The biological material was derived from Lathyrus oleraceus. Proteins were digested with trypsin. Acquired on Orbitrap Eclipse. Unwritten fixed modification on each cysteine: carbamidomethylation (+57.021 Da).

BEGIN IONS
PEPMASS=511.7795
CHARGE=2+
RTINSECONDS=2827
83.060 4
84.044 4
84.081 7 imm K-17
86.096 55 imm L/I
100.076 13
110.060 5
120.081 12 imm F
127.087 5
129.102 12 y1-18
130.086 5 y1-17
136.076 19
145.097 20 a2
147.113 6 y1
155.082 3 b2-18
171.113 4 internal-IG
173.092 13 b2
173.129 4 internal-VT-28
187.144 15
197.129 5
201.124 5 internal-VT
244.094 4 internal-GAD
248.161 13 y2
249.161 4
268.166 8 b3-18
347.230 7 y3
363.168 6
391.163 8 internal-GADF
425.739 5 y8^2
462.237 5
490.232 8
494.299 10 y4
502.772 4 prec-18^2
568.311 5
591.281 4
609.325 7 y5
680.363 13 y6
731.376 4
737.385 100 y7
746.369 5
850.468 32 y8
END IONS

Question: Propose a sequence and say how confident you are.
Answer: ATIGADFVTK - almost certain

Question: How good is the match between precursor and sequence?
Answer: Against the calculated m/z of 511.7795, the error is 0.0 ppm.

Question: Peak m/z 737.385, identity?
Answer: Peak at m/z 737.385, assigned y7: the last 7 residues (GADFVTK), charge 1+.